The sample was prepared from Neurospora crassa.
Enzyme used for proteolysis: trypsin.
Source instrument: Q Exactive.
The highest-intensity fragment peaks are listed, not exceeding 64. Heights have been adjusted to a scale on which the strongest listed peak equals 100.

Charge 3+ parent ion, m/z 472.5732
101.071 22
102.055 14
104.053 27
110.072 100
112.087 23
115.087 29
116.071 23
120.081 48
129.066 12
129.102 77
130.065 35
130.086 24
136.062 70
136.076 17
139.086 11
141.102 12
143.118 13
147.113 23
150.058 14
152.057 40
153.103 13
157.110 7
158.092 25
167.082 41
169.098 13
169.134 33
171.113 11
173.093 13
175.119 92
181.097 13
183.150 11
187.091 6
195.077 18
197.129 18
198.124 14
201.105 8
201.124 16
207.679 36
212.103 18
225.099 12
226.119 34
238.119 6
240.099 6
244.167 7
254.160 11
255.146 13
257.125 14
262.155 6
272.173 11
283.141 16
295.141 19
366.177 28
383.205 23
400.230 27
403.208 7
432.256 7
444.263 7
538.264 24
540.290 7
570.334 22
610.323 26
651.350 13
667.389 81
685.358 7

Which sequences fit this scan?
1. TAT[Phospho]PNALPVAPQR (95%)

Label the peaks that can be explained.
[(175.119, "y1"), (667.389, "y6"), (400.230, "y3"), (158.092, "y1-NH3"), (538.264, "b6-H3PO4"), (383.205, "y3-NH3"), (112.087, "imm R-NH3"), (101.071, "imm Q"), (570.334, "y5"), (283.141, "int PNA"), (173.093, "b2"), (651.350, "b7-H3PO4"), (157.110, "y1-H2O")]

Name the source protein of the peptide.
Nucleoporin Pom152 (NCU10747, A7UWA2), residues 28 to 40.

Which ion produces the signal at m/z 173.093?
m/z: 173.093 | Ion: b2 | Description: the first 2 residues (TA), charge 1+

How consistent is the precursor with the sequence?
The deviation from the calculated m/z of 472.5729 is +0.6 ppm.

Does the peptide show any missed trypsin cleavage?
Missed cleavages: none.